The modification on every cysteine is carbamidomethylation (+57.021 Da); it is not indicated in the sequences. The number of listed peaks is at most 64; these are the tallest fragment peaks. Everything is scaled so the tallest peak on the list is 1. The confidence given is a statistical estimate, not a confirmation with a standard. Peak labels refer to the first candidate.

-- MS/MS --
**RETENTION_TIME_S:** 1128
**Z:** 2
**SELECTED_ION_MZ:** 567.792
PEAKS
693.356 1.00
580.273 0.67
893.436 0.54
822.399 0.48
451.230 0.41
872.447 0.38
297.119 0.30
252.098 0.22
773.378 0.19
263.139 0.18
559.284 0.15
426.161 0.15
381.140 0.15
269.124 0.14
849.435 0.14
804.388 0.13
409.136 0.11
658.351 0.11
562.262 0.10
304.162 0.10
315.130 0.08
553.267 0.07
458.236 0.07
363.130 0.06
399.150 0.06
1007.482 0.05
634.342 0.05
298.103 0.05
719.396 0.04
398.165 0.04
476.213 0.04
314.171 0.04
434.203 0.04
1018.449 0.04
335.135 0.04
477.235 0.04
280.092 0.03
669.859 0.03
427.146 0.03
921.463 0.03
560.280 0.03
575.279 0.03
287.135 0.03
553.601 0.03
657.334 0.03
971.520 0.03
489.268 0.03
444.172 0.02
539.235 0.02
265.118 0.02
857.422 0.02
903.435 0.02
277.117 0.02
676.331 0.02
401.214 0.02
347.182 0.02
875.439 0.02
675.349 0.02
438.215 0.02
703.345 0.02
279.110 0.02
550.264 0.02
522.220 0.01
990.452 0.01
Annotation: 263.139 b2+ | 287.135 y2-NH3+ | 304.162 y2+ | 401.214 y3+ | 458.236 y4+ | 477.235 b4+ | 559.284 y5+ | 658.351 y6+ | 773.378 y7+ | 872.447 y8+ | 971.520 y9+
Best candidate: YVVDVTGPER
Confidence in the match: 99%
Next best: n/a
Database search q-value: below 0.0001
From protein: DnaJ domain protein (MXAN_2745, Q1D8R1)
Protein's organism: Myxococcus xanthus
Measured neutral mass: 1133.569 Da
Stretches of unproven order: E9-R10
Probable co-eluting peptide: ENAELEFER/2 at m/z 568.76, with 315.130 b3+ | 444.172 b4+ | 451.230 y3+ | 580.273 y4+ | 693.356 y5+ | 822.399 y6+ | 893.436 y7+ | 1007.482 y8+

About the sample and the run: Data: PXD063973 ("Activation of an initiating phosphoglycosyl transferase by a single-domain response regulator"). Organism of origin: Myxococcus xanthus DK 1622. Sample details: strain: DK1622 background; material: cells. Digest: trypsin. Data were collected with HCD fragmentation on Orbitrap Exploris 480.